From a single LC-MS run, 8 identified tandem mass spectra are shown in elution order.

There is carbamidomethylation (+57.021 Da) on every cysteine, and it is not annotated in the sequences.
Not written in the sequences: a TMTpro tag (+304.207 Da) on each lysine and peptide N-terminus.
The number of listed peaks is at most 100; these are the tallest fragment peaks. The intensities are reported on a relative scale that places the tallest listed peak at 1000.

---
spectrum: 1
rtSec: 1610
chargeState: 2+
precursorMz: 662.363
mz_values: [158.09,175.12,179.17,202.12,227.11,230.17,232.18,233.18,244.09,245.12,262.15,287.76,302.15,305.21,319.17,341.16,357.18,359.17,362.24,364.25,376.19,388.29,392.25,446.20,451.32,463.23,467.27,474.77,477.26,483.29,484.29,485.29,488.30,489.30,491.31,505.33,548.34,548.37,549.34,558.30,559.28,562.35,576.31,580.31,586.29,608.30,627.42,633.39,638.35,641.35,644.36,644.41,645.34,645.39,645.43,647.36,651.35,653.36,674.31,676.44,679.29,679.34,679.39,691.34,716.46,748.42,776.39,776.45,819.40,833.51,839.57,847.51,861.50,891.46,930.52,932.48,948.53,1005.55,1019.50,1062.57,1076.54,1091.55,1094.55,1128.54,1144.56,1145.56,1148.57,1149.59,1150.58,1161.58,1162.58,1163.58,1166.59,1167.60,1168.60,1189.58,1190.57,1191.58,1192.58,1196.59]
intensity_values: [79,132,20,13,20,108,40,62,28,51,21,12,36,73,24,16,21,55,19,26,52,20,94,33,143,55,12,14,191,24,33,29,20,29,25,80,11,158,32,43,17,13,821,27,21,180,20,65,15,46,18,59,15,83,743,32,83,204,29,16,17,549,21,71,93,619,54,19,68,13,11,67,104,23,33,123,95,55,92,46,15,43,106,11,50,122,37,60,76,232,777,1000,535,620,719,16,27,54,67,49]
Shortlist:
1) SIQDLSGGSR [high]
Theoretical neutral mass: 1322.7115 Da; Protein match: Serine/threonine-protein kinase A-Raf (Araf, P04627); Residues the ladder does not order: none
Fragment annotation: y1-NH3 158.09, y1 175.12, y2-NH3 245.12, y2 262.15, y3-NH3 302.15, cleaved tag 305.21, y3 319.17, int IQD 357.18, y4-NH3 359.17, a1 364.25, y4 376.19, b1 392.25, y5-NH3 446.20, y5 463.23, b2 505.33, y6-H2O 558.30, y6-NH3 559.28, y6 576.31, b3 633.39, p-H2O^2 653.36, y7-NH3 674.31, y7 691.34, b4 748.42, y8 819.40, a5 833.51, b5 861.50, b6-H2O 930.52, y9 932.48, b6 948.53, b7 1005.55, b8 1062.57

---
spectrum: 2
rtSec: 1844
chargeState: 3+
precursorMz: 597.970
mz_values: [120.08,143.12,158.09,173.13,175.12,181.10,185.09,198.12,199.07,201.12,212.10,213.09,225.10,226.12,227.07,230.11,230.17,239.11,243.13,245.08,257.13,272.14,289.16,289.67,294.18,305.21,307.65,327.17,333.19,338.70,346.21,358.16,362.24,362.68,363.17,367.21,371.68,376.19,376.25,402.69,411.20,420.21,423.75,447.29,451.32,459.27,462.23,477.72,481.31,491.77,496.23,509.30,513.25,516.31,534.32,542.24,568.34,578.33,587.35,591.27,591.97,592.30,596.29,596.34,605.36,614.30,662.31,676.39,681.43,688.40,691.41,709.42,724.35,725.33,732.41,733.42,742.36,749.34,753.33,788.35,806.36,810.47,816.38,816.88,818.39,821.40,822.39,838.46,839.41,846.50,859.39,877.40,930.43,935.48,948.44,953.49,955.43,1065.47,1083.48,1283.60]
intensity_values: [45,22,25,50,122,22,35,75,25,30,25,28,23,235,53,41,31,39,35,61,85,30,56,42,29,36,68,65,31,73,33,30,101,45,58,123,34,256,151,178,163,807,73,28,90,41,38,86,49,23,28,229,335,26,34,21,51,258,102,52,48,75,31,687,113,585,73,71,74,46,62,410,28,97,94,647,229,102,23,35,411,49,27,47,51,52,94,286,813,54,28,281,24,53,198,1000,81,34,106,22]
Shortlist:
1) GFSLEDPQTHSNR [high]
Theoretical neutral mass: 1790.8872 Da; Protein match: Heat shock protein HSP 90-beta (Hsp90ab1, P11499); Residues the ladder does not order: none
Fragment annotation: Imm-F 120.08, y1-NH3 158.09, int SL-CO 173.13, y1 175.12, int DP-CO 185.09, int PQ-CO 198.12, int SL 201.12, int QT-H2O 212.10, int DP 213.09, int HS 225.10, int PQ 226.12, int ED-H2O 227.07, int QT 230.11, int TH 239.11, int LE 243.13, int ED 245.08, y4^2 257.13, y2-NH3 272.14, y2 289.16, cleaved tag 305.21, y5^2 307.65, int PQT 327.17, int LED 358.16, b1 362.24, y6-H2O^2 362.68, y6-NH3^2 363.17, y6^2 371.68, y3 376.19, y7-H2O^2 411.20, y7^2 420.21, y8^2 477.72, a2 481.31, y4-NH3 496.23, b2 509.30, y4 513.25, y9^2 542.24, a3 568.34, b3-H2O 578.33, p-H2O^3 591.97, p-NH3^3 592.30, y5-H2O 596.29, b3 596.34, y5 614.30, a4 681.43, b4-H2O 691.41, b4 709.42, y6-H2O 724.35, y6-NH3 725.33, y6 742.36, a5 810.47, y7-H2O 821.40, y7-NH3 822.39, b5 838.46, y7 839.41, b6-H2O 935.48, b6 953.49, y9-H2O 1065.47, y9 1083.48, y11 1283.60

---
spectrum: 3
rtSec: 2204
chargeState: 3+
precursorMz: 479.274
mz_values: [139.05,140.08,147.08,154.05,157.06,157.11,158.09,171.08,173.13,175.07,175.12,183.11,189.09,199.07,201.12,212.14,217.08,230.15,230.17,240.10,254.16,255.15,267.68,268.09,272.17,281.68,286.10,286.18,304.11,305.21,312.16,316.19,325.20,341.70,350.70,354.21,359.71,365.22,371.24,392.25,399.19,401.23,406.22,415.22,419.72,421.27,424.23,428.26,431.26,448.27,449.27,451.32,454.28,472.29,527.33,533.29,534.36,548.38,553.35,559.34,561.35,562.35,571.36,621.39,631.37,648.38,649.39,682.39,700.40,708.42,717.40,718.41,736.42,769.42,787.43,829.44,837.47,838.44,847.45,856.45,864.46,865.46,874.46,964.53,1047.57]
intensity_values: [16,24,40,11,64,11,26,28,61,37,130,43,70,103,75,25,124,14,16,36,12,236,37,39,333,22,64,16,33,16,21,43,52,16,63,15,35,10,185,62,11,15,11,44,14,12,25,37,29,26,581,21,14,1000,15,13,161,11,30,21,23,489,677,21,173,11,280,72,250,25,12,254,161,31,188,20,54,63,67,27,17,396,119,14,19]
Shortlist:
1) SGISSEVTVPR [high]
Theoretical neutral mass: 1434.8003 Da; Protein match: Tenascin-R (Tnr, Q8BYI9); Residues the ladder does not order: none
Fragment annotation: int SS-CO 147.08, int SS-H2O 157.06, y1-H2O 157.11, y1-NH3 158.09, int IS-CO 173.13, int SS 175.07, y1 175.12, int IS-H2O 183.11, int SE-CO 189.09, int SE-H2O 199.07, int IS 201.12, int SE 217.08, y2-H2O 254.16, y2-NH3 255.15, y2 272.17, int SSE-H2O 286.10, y5^2 286.18, int SSE 304.11, cleaved tag 305.21, y6-H2O^2 341.70, y6^2 350.70, y3-NH3 354.21, y3 371.24, b1 392.25, a2 421.27, b2-H2O 431.26, b2 449.27, y4-H2O 454.28, y4 472.29, a3 534.36, y5-H2O 553.35, b3 562.35, y5 571.36, a4 621.39, b4-H2O 631.37, b4 649.39, y6-H2O 682.39, y6 700.40, a5 708.42, b5-H2O 718.41, b5 736.42, y7-H2O 769.42, y7 787.43, a6 837.47, b6-H2O 847.45, y8-H2O 856.45, b6 865.46, y8 874.46, b7 964.53, b8-H2O 1047.57

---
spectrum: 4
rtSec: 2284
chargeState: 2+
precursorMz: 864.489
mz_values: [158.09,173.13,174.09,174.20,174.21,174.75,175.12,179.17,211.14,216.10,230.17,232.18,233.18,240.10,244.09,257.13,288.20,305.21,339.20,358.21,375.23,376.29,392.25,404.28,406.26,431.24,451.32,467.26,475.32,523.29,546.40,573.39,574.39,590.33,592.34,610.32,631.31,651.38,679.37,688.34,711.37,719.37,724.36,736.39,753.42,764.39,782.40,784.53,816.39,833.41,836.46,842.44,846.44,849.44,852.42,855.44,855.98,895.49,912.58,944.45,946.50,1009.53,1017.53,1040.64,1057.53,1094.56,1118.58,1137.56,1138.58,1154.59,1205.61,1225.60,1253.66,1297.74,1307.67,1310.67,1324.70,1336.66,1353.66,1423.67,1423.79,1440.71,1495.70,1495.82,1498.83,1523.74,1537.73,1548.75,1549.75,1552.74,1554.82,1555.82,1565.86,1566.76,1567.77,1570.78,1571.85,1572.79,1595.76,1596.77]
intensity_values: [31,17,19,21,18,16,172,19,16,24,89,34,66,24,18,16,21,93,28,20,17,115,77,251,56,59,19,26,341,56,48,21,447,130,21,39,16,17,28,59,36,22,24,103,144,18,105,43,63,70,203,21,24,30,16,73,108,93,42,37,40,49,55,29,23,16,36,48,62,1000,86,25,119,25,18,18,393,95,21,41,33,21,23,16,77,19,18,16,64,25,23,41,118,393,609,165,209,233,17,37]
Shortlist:
1) VAVPLQQGAEQQR [high]
Theoretical neutral mass: 1726.9651 Da; Protein match: Protein transport protein Sec31A (Sec31a, Q3UPL0); Residues the ladder does not order: A9-E10
Fragment annotation: y1-NH3 158.09, y1 175.12, int PL 211.14, int QQ 257.13, cleaved tag 305.21, int PLQ 339.20, a1 376.29, b1 404.28, y3 431.24, int PLQQ 467.26, b2 475.32, a3 546.40, b3 574.39, y5 631.31, y6 688.34, b5 784.53, y7 816.39, p-NH3^2 855.98, b6 912.58, y8 944.45, b7 1040.64, y9 1057.53, y10-NH3 1137.56, y10-NH3 iso1 1138.58, y10 1154.59, y11 1253.66, b10 1297.74, y12-NH3 1307.67, y12 1324.70

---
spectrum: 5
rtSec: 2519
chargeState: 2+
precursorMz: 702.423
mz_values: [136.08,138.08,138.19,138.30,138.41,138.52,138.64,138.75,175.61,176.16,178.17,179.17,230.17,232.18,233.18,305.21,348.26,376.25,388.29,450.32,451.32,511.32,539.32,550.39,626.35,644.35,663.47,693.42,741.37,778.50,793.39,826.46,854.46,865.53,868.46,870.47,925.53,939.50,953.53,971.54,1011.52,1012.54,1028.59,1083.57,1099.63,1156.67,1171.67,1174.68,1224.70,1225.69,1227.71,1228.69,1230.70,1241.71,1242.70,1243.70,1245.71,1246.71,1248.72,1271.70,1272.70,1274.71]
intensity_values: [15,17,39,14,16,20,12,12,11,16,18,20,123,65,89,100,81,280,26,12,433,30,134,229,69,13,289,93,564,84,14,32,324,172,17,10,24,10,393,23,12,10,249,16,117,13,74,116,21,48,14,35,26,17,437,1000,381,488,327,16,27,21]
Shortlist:
1) AYSDIVK [high]
Theoretical neutral mass: 1402.8317 Da; Protein match: Serine/threonine-protein phosphatase 2A 56 kDa regulatory subunit alpha isoform (Ppp2r5a, Q6PD03); Residues the ladder does not order: none
Fragment annotation: Imm-Y 136.08, cleaved tag 305.21, a1 348.26, b1 376.25, y1 451.32, a2 511.32, b2 539.32, y2 550.39, b3 626.35, y3 663.47, p-H2O^2 693.42, b4 741.37, y4 778.50, a5 826.46, b5 854.46, y5 865.53, a6 925.53, b6 953.53, y6 1028.59

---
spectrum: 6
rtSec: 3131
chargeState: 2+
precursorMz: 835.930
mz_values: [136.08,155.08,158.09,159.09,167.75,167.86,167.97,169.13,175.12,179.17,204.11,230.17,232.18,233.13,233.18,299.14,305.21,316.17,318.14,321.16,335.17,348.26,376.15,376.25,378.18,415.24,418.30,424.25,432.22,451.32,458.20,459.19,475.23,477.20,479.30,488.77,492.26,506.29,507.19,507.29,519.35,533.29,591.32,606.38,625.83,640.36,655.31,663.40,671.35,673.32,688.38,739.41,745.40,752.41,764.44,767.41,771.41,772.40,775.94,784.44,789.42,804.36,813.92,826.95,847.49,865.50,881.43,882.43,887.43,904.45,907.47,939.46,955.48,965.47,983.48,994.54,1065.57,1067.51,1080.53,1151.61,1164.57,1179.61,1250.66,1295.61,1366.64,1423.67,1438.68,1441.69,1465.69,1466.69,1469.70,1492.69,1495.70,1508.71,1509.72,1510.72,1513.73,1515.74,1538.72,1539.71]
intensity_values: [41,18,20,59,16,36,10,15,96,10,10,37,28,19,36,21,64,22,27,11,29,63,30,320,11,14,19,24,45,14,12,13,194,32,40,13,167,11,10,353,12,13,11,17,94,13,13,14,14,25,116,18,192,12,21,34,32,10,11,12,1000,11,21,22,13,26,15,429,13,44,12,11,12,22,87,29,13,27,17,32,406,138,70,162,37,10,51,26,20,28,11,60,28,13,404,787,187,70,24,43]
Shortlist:
1) AMPYDTPVPGYR [high]
Theoretical neutral mass: 1669.8459 Da; Residues the ladder does not order: P9-Y11
Fragment annotation: Imm-Y 136.08, int PG 155.08, y1-NH3 158.09, y1 175.12, cleaved tag 305.21, int PGY 318.14, y2-NH3 321.16, a1 348.26, int PYD 376.15, b1 376.25, y3-NH3 378.18, y4-NH3 475.23, int PYDT 477.20, a2 479.30, y4 492.26, int MPYD 507.19, b2 507.29, y5 591.32, y6-NH3 671.35, int PYDTPV 673.32, y6 688.38, a4 739.41, b4 767.41, y7-H2O 771.41, y7-NH3 772.40, y7 789.42, b5 882.43, y8-NH3 887.43, y8 904.45, a6 955.48, b6-H2O 965.47, b6 983.48, y9 1067.51, b7 1080.53, a8 1151.61, y10 1164.57, b8 1179.61, y11 1295.61

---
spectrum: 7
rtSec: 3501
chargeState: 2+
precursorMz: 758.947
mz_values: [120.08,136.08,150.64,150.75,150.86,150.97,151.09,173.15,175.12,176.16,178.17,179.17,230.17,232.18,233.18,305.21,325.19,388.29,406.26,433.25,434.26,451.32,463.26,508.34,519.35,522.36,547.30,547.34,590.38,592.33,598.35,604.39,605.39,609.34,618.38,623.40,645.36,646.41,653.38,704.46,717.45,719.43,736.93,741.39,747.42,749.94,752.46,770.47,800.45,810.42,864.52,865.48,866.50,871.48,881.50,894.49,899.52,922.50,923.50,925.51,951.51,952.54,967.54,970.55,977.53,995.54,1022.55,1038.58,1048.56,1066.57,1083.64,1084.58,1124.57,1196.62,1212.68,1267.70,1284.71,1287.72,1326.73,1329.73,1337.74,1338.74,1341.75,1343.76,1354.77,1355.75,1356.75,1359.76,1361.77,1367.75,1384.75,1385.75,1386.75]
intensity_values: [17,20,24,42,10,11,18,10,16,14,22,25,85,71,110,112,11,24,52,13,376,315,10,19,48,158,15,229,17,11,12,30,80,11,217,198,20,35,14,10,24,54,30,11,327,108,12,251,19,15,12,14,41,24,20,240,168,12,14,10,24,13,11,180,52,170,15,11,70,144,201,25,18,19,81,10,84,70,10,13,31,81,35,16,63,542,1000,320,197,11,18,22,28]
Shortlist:
1) ELAEFTAK [high]
Theoretical neutral mass: 1515.8794 Da; Protein match: Radixin (Rdx, P26043); Residues the ladder does not order: none
Fragment annotation: Imm-F 120.08, cleaved tag 305.21, a1 406.26, b1 434.26, y1 451.32, a2 519.35, y2 522.36, b2 547.34, a3 590.38, y3-H2O 605.39, b3 618.38, y3 623.40, a4 719.43, b4 747.42, p-H2O^2 749.94, y4-H2O 752.46, y4 770.47, a5 866.50, y5-H2O 881.50, b5 894.49, y5 899.52, y6-H2O 952.54, a6 967.54, y6 970.55, b6-H2O 977.53, b6 995.54, a7 1038.58, b7-H2O 1048.56, b7 1066.57, y7 1083.64

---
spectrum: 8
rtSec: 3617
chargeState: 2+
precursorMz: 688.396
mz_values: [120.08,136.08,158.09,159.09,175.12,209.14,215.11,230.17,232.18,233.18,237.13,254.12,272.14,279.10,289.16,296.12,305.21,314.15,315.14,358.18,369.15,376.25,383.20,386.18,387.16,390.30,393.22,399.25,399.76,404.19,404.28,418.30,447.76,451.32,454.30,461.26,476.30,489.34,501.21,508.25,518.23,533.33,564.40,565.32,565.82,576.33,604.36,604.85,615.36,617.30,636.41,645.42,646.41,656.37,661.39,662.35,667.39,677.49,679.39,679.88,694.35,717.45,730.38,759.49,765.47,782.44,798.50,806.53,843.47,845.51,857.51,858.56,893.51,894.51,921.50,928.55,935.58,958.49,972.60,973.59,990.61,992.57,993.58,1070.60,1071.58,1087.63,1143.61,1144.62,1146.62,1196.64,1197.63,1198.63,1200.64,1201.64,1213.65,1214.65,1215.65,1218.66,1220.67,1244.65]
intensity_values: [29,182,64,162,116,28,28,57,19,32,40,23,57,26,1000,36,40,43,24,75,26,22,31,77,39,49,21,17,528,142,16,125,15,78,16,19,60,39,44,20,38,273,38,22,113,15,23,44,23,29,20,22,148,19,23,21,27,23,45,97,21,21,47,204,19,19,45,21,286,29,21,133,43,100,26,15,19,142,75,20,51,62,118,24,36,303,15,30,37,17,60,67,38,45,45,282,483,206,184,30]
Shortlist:
1) IDILVNN(+0.98)GGR [high]
Theoretical neutral mass: 1374.7792 Da; Protein match: Dehydrogenase/reductase SDR family member 7 (Dhrs7, Q9CXR1); Residues the ladder does not order: none
Fragment annotation: y1-NH3 158.09, y1 175.12, y2-NH3 215.11, y3-NH3 272.14, y3 289.16, cleaved tag 305.21, y4-H2O 386.18, y4-NH3 387.16, a1 390.30, y4 404.19, b1 418.30, y5-NH3 501.21, y5 518.23, b2 533.33, y6 617.30, b3 646.41, p-H2O^2 679.39, p-NH3^2 679.88, y7 730.38, b4 759.49, y8 843.47, b5 858.56, y9 958.49, b6 972.60, b7-NH3 1070.60, b7 1087.63

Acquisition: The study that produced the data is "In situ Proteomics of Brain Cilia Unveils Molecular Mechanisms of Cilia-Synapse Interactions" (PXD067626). The sample derives from Mus musculus. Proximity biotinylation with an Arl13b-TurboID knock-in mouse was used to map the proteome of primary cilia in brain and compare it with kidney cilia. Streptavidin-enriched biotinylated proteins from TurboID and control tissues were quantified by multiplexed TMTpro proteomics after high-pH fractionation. Experimental condition: extract: streptavidin-enriched biotinylated proteins; fraction: fraction 5. Enzymatic digestion was performed using trypsin. Fragmentation was carried out by HCD.